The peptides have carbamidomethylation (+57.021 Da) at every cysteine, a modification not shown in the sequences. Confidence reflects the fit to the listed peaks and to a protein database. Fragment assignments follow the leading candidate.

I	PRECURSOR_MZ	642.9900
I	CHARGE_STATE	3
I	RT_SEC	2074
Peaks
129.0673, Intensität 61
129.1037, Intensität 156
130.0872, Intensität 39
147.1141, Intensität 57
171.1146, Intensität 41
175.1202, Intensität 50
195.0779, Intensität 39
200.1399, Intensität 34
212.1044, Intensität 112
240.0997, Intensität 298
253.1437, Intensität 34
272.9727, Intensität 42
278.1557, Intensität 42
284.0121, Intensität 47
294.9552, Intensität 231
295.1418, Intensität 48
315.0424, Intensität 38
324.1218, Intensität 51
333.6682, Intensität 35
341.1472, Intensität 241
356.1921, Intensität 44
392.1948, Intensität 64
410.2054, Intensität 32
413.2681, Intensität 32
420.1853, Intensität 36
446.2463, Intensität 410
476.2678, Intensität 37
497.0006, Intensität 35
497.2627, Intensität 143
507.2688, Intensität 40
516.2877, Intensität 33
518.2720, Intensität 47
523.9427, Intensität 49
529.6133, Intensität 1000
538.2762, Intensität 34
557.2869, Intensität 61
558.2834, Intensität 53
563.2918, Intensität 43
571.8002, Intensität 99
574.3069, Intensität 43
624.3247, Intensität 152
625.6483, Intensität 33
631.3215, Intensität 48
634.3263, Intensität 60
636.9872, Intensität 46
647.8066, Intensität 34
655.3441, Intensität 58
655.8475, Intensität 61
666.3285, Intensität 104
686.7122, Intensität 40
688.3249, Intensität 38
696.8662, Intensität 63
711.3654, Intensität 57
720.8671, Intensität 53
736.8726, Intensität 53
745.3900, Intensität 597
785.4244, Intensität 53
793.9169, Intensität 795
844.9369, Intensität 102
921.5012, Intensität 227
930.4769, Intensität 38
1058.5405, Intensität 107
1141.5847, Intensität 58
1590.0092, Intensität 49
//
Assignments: 129.1037 = y1-H2O | 130.0872 = y1-NH3 | 147.1141 = y1 | 212.1044 = a2 | 240.0997 = b2 | 278.1557 = y2 | 324.1218 = b3-NH3 | 341.1472 = b3 | 410.2054 = int. PPSQ | 446.2463 = y4 | 476.2678 = int. QPLH | 529.6133 = y14+++ | 563.2918 = y15+++ | 574.3069 = y5 | 636.9872 = prec-H2O+++ | 666.3285 = int. PPSQQQ | 696.8662 = y12++ | 711.3654 = y6 | 736.8726 = y13-NH3++ | 745.3900 = y13++ | 793.9169 = y14++ | 921.5012 = y8
Proposed peptides:
* (pyro)-QQTPPSQQQPLHQPAMK	99%
Mods: cyclisation to pyroglutamate on the N-terminus; Theoretical neutral mass: 1925.9418 Da; Mass error: +3.3 ppm; Explained intensity: 65%; Bond coverage: 10 of 16; Protein: Trinucleotide repeat-containing gene 6A protein (TNRC6A, Q8NDV7); Position in protein: 1468-1484; Protein's organism: Homo sapiens; Residues whose order the peaks leave open: Q1-Q2, S6-Q9, P10-L11, P14-A15

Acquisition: Species of origin: Homo sapiens. Proteolytic enzyme: trypsin. Fragmentation was carried out by HCD.